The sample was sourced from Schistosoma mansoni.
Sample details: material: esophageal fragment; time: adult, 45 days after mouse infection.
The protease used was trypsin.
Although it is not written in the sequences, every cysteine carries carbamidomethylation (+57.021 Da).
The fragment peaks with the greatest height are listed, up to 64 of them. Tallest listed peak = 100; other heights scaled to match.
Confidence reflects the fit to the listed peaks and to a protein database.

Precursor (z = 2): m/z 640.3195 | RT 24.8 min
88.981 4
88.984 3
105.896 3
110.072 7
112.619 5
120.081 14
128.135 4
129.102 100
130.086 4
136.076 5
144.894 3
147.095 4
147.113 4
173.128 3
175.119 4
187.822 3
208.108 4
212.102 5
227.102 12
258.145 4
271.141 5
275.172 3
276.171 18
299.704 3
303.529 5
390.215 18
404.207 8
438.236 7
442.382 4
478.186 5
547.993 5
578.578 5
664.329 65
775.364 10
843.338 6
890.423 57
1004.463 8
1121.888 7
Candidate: FKNPEPEYQK (prob. 99%)
Modifications: none
Chemical formula: C59H86N14O18
Calculated monoisotopic mass: 1278.6245 Da
Matched intensity: 77%
Bond coverage: 6 of 9
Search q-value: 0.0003
Annotation:
88.981 4 unknown
88.984 3 unknown
105.896 3 unknown
110.072 7 unknown
112.619 5 unknown
120.081 14 imm(F)
128.135 4 unknown
129.102 100 y1-H2O
130.086 4 y1-NH3
136.076 5 imm(Y)
144.894 3 unknown
147.095 4 unknown
147.113 4 y1
173.128 3 unknown
175.119 4 unknown
187.822 3 unknown
208.108 4 unknown
212.102 5 internal NP
227.102 12 internal PE
258.145 4 y2-NH3
271.141 5 unknown
275.172 3 y2
276.171 18 b2
299.704 3 unknown
303.529 5 unknown
390.215 18 b3
404.207 8 unknown
438.236 7 y3
442.382 4 unknown
478.186 5 unknown
547.993 5 unknown
578.578 5 unknown
664.329 65 y5
775.364 10 y6-H2O
843.338 6 unknown
890.423 57 y7
1004.463 8 y8
1121.888 7 unknown